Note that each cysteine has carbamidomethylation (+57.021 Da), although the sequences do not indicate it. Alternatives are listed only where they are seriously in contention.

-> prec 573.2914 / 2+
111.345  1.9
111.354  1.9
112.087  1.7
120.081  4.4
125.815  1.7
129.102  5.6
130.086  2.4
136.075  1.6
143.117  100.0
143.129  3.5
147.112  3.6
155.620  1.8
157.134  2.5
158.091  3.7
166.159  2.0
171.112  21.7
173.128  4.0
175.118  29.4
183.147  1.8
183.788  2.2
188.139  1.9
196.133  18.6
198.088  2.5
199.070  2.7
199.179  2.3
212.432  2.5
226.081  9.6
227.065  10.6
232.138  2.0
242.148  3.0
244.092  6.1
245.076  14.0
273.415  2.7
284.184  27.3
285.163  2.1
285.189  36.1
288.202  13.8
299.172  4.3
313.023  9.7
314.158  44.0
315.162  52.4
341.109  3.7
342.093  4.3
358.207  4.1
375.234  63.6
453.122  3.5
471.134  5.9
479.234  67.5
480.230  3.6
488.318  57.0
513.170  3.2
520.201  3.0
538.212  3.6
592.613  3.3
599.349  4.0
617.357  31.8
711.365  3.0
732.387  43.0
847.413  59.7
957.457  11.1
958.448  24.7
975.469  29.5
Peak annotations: 175.118 y1, 288.202 y2, 375.234 y3, 488.318 y4, 617.357 y5, 732.387 y6, 847.413 y7, 975.469 y8, 171.112 b2, 299.172 b3, 158.091 y1-NH3, 358.207 y3-NH3, 599.349 y5-H2O, 957.457 y8-H2O, 958.448 y8-NH3, 479.234 y8-H2O^2+, 143.117 a2, 227.065 int. DE-H2O, 242.148 int. IQ, 244.092 int. QD, 245.076 int. DE, 112.087 immonium R-NH3
Putative peptide: GIQDDELSLR
Probability: 99%
Modified residues: none
Molecular formula: C47H80N14O19
Calculated mass: 1144.5724 Da
Share of listed intensity explained: 67%
Cleavages seen: 8 of 9
Species: Homo sapiens
Observed mass: 1144.568 Da
Residues whose order the peaks leave open: G1-I2

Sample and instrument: Species: Homo sapiens. Ions fragmented via HCD.